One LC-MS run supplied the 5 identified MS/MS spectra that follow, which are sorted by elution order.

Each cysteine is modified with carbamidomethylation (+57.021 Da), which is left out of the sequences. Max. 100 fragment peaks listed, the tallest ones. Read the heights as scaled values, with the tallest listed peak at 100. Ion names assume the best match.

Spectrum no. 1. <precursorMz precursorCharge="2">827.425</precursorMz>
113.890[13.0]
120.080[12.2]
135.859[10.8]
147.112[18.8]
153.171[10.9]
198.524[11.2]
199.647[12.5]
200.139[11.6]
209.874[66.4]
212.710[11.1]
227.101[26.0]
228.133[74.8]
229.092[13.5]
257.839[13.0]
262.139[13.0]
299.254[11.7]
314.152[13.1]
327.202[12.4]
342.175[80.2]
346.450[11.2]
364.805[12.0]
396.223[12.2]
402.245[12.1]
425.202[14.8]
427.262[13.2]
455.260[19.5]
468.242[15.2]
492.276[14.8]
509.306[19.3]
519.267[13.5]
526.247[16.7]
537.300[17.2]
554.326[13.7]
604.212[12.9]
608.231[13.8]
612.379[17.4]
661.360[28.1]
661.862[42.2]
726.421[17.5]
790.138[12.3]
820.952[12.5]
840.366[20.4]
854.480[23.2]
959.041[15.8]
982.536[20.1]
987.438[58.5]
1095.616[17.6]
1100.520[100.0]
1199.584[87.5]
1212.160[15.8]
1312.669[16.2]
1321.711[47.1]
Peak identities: imm(F) = 120.080, y1 = 147.112, a2 = 200.139, b2 = 228.133, int(NN) = 229.092, y2 = 262.139, int(NLV) = 327.202, b3 = 342.175, y3 = 425.202, a4 = 427.262, b4 = 455.260, y4 = 526.247, b5-17 = 537.300, b5 = 554.326, y7 = 840.366, y8 = 987.438, y9 = 1100.520, y10 = 1199.584, y11 = 1312.669
Top hit: LNNLVLFDQATYDK
Confidence in the match: almost certain
Matched intensity: 50% | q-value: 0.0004

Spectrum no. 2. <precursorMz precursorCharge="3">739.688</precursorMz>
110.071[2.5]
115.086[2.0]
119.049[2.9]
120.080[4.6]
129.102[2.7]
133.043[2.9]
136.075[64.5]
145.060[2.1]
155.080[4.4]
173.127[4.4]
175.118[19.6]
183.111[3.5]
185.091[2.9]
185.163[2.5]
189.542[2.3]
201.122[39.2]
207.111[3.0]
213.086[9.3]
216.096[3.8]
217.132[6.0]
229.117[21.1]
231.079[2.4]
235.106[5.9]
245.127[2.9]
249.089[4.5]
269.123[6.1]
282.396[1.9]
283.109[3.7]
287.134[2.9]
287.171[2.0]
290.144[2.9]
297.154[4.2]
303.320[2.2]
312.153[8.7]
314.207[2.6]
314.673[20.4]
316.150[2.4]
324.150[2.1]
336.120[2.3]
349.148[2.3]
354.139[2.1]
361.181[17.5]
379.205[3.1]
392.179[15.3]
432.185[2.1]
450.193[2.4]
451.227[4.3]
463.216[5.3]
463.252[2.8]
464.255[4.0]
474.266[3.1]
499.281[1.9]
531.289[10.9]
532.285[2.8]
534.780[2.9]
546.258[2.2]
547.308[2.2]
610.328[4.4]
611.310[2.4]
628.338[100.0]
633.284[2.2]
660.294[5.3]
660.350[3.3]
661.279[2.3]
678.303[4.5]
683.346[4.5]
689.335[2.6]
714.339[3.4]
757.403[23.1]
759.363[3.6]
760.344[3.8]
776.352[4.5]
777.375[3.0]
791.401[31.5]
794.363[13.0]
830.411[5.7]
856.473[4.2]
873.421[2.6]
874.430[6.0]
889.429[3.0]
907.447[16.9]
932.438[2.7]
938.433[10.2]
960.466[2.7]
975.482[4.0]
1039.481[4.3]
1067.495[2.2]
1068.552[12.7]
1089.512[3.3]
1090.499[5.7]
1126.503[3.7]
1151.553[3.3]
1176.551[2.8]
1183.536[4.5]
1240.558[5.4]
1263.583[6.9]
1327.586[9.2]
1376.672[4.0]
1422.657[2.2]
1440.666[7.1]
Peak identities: imm(Y) = 136.075, int(SG) = 145.060, int(PG) = 155.080, y1 = 175.118, a2 = 201.122, int(YA-28) = 207.111, int(NT) = 216.096, b2 = 229.117, int(TM[Oxidation]-18) = 231.079, int(YA) = 235.106, int(TM[Oxidation]) = 249.089, int(ANT-18) = 269.123, int(ANT) = 287.134, y2 = 290.144, int(TVL) = 314.207, y6^2 = 314.673, int(STM[Oxidation]) = 336.120, int(YAN) = 349.148, y3 = 361.181, b3 = 392.179, int(YANT) = 450.193, b4 = 463.216, y4 = 474.266, y5 = 531.289, y6-18 = 610.328, y6-17 = 611.310, y6 = 628.338, b6-18 = 660.294, b6-17 = 661.279, b6 = 678.303, b7-18 = 759.363, b7-17 = 760.344, b7 = 777.375, y7 = 791.401, b8-17 = 873.421, y8 = 938.433, b9-17 = 960.466, y9-64 = 975.482, y9 = 1039.481, y10 = 1126.503, y12-64 = 1176.551, y11 = 1183.536, y12 = 1240.558, y13-64 = 1263.583, y13 = 1327.586, y14-64 = 1376.672, y14-18 = 1422.657, y14 = 1440.666
Top hit: DLYANTVLSGGSTM[Oxidation]YPGIADR
Confidence in the match: almost certain
Matched intensity: 68% | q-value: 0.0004
Probable co-eluting peptide: ELHAVEDIPFPDVPPEVTSK/3 at m/z 740.38, with b4 = 451.227, y6 = 660.350, y7 = 757.403, b7 = 794.363, y8 = 856.473, b8 = 907.447, y10 = 1068.552

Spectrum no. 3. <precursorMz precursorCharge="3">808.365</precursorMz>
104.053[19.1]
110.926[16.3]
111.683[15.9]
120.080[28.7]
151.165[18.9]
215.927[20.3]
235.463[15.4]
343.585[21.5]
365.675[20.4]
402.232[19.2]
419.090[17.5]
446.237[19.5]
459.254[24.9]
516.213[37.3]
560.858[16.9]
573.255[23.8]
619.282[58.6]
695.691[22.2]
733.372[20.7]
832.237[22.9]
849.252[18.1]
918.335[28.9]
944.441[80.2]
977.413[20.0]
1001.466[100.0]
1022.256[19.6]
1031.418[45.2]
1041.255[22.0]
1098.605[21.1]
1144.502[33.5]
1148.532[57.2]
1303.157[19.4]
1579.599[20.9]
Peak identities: imm(M) = 104.053, imm(F) = 120.080, y4 = 402.232, y5 = 459.254, b9^2 = 516.213, y6 = 619.282, b8 = 918.335, y9 = 944.441, y10 = 1001.466, b9 = 1031.418, b10 = 1144.502, y11 = 1148.532
Top hit: NM[Oxidation]HGDSPYLIMFGPDICGPGTK
Confidence in the match: highly likely
Matched intensity: 56% | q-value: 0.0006

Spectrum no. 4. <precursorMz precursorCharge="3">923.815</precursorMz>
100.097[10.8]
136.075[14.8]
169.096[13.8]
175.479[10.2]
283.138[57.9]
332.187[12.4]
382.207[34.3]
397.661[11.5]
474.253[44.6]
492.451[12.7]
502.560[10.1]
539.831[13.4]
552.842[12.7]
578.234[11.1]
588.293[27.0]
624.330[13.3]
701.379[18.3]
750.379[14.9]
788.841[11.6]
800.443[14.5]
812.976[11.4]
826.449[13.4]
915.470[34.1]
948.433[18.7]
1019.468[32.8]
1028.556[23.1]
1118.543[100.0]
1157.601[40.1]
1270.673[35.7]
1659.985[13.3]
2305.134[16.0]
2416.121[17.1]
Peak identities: imm(Y) = 136.075, int(PA) = 169.096, int(PAN) = 283.138, int(VPAN) = 382.207, y4 = 474.253, y5 = 588.293, int(PANVLE) = 624.330, y6 = 701.379, b14^2 = 750.379, y7 = 800.443, y15^2 = 826.449, y8 = 915.470, b8 = 948.433, b9 = 1019.468, y9 = 1028.556, b10 = 1118.543, y10 = 1157.601, y11 = 1270.673
Top hit: KQNLDDAYAVPANVLEIDVINPETK
Confidence in the match: highly likely
Matched intensity: 76% | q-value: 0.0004

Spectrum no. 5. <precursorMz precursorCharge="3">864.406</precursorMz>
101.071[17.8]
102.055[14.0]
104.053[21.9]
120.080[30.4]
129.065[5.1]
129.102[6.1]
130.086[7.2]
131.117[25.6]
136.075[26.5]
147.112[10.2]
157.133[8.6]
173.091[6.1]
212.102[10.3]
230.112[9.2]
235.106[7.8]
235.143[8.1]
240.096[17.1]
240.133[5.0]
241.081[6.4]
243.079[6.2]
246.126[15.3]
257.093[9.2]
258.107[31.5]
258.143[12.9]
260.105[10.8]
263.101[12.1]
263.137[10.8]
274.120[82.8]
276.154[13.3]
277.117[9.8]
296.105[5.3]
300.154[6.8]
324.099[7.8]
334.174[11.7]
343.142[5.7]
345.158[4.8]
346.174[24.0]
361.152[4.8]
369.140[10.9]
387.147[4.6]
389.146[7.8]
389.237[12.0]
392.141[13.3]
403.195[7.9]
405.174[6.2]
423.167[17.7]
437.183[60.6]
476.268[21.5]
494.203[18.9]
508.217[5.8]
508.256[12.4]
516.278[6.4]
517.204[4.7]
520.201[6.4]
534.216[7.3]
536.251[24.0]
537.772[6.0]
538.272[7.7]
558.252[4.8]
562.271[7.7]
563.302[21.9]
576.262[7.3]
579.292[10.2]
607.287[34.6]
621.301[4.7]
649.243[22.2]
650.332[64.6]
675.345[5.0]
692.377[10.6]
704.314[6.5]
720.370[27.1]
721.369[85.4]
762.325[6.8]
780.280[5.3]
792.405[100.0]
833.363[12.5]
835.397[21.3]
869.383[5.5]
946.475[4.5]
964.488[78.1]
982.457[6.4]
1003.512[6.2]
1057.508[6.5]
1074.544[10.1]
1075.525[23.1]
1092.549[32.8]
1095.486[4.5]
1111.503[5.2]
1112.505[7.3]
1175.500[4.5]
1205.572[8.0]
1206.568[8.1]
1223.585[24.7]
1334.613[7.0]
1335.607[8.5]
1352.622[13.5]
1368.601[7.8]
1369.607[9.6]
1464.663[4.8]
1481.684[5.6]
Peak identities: imm(Q) = 101.071, imm(E) = 102.055, imm(M) = 104.053, imm(F) = 120.080, y1-18 = 129.102, y1-17 = 130.086, imm(Y) = 136.075, y1 = 147.112, int(TA) = 173.091, int(QT-18) = 212.102, int(QT) = 230.112, int(DF-28) = 235.106, int(YV-28) = 235.143, int(EQ-18) = 240.096, a2 = 246.126, int(EQ) = 258.107, y2-18 = 258.143, int(MQ) = 260.105, int(DF) = 263.101, int(YV) = 263.137, b2 = 274.120, y2 = 276.154, int(FE) = 277.117, int(CY-28) = 296.105, int(ALD) = 300.154, int(CY) = 324.099, int(YVA) = 334.174, int(MQT-18) = 343.142, int(MQT) = 361.152, int(EQE-18) = 369.140, int(EQE) = 387.147, int(QEM) = 389.146, y3 = 389.237, int(DFE) = 392.141, int(FEQ) = 405.174, int(CYV) = 423.167, b3 = 437.183, y4 = 476.268, int(CYVA) = 494.203, a4 = 508.256, int(QEMQ) = 517.204, int(DFEQ) = 520.201, int(FEQE) = 534.216, b4 = 536.251, y11-18^2 = 537.772, y11-18^2 isotope = 538.272, y5 = 563.302, a5 = 579.292, b5 = 607.287, y6 = 650.332, a6 = 692.377, b6 = 720.370, y7 = 721.369, y8 = 792.405, b7 = 835.397, y10-18 = 946.475, y10 = 964.488, b8 = 982.457, y11-18 = 1074.544, y11-17 = 1075.525, y11 = 1092.549, b9 = 1111.503, y12-18 = 1205.572, y12-17 = 1206.568, y12 = 1223.585, y13-18 = 1334.613, y13-17 = 1335.607, y13 = 1352.622, b11 = 1368.601, b11 isotope = 1369.607
Top hit: LCYVALDFEQEMQTAAASSSLEK
Confidence in the match: almost certain
Matched intensity: 84% | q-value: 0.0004

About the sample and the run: The sample analysed here came from Actinia fragacea. Proteome survey of the sea anemone Actinia fragacea, comparing the venomous nematocyst extract with four tissues (acrorhagi, tentacles, mesenteric filaments, column) and mucus secretion. Nematocysts were isolated from pooled tentacles of specimen batches, and tissues and mucus were dissected from three specimens, to catalogue toxins, antimicrobial peptides and other bioactive proteins. Conditions of this sample: extract: SDT buffer protein extract, trypsin digest. The proteins had been digested by trypsin. Recorded on Q Exactive HF.